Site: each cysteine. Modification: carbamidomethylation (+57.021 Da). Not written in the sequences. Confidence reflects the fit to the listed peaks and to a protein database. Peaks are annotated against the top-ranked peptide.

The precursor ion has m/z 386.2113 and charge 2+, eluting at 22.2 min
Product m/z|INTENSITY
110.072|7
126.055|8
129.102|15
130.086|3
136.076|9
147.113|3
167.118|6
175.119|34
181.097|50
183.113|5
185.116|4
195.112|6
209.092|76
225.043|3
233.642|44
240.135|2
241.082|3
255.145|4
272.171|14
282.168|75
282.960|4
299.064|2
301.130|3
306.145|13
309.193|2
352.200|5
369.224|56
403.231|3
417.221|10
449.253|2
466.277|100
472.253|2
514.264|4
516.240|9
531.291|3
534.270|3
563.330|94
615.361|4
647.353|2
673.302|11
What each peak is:
- 175.119: y1 +R
- 272.171: y2 +P
- 369.224: y3 +P
- 466.277: y4 +P
- 233.642: y4 2+
- 563.330: y5 +P
- 282.168: y5 2+
- 209.092: b2 +[Gln->pyro-Glu]-QP
- 306.145: b3 +P
- 255.145: y2-NH3
- 352.200: y3-NH3
- 449.253: y4-NH3
- 181.097: a2
- 167.118: PP-CO internal
- 195.112: PP internal
Proposed sequence: [Gln->pyro-Glu]-QPPPPPR
Certainty: 99%
PTMs: cyclisation to pyroglutamate on the N-terminus
Chemical formula: C36H54N10O9
Monoisotopic mass: 770.4075 Da
Backbone bonds with an ion: 5 of 6
Order not shown by the fragments: Q1-P2

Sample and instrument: Species of origin: Homo sapiens. These are HCD spectra.